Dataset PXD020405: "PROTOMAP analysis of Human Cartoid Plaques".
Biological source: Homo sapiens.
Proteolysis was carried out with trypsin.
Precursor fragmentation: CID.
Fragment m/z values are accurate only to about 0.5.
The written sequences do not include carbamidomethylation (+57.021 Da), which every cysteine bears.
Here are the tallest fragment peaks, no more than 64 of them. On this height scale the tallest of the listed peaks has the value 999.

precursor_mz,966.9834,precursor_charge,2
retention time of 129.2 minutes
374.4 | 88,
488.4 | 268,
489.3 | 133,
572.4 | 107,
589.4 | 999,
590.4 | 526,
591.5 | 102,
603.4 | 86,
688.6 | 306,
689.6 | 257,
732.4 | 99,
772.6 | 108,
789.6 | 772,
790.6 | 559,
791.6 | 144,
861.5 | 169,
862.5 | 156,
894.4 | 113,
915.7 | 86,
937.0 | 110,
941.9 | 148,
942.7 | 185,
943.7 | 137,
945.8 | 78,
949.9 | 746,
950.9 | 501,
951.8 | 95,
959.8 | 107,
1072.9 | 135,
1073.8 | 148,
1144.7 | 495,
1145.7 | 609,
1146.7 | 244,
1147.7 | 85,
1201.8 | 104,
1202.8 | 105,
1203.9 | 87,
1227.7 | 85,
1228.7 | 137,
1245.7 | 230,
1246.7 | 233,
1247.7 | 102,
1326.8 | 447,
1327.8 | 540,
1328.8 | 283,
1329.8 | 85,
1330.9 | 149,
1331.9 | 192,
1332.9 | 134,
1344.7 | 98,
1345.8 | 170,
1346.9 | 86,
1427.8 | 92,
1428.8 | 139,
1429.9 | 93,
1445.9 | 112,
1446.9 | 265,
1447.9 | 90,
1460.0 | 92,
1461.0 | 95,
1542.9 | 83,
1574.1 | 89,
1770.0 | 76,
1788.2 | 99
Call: CAELEEELK(ac)TVTNNLK - 0.90
Modified residues: acetylation on K9
Molecular formula: C81H137N21O31S
Monoisotopic mass: 1931.9510 Da
Intensity explained: 50%
Cleavages seen: 10 of 15
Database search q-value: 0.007
Taxon: Homo sapiens
Neutral mass: 1931.952 Da
Order not shown by the fragments: C1-L4, N14-K16
What each peak is:
374.4 | 88 [y3],
488.4 | 268 [y4],
489.3 | 133 [unknown],
572.4 | 107 [y5-NH3],
589.4 | 999 [y5],
590.4 | 526 [unknown],
591.5 | 102 [unknown],
603.4 | 86 [b5],
688.6 | 306 [y6],
689.6 | 257 [unknown],
732.4 | 99 [b6],
772.6 | 108 [y7-NH3],
789.6 | 772 [y7],
790.6 | 559 [unknown],
791.6 | 144 [unknown],
861.5 | 169 [b7],
862.5 | 156 [unknown],
894.4 | 113 [unknown],
915.7 | 86 [unknown],
937.0 | 110 [unknown],
941.9 | 148 [unknown],
942.7 | 185 [y8-NH3],
943.7 | 137 [y8-NH3 13C],
945.8 | 78 [unknown],
949.9 | 746 [unknown],
950.9 | 501 [unknown],
951.8 | 95 [unknown],
959.8 | 107 [y8],
1072.9 | 135 [unknown],
1073.8 | 148 [unknown],
1144.7 | 495 [b9],
1145.7 | 609 [unknown],
1146.7 | 244 [unknown],
1147.7 | 85 [unknown],
1201.8 | 104 [y10],
1202.8 | 105 [unknown],
1203.9 | 87 [unknown],
1227.7 | 85 [b10-H2O],
1228.7 | 137 [b10-NH3],
1245.7 | 230 [b10],
1246.7 | 233 [unknown],
1247.7 | 102 [unknown],
1326.8 | 447 [b11-H2O],
1327.8 | 540 [b11-NH3],
1328.8 | 283 [b11-NH3 13C],
1329.8 | 85 [unknown],
1330.9 | 149 [y11],
1331.9 | 192 [unknown],
1332.9 | 134 [unknown],
1344.7 | 98 [b11],
1345.8 | 170 [unknown],
1346.9 | 86 [unknown],
1427.8 | 92 [b12-H2O],
1428.8 | 139 [b12-NH3],
1429.9 | 93 [b12-NH3 13C],
1445.9 | 112 [b12],
1446.9 | 265 [unknown],
1447.9 | 90 [unknown],
1460.0 | 92 [y12],
1461.0 | 95 [y12 13C],
1542.9 | 83 [b13-NH3],
1574.1 | 89 [unknown],
1770.0 | 76 [b15-NH3],
1788.2 | 99 [unknown]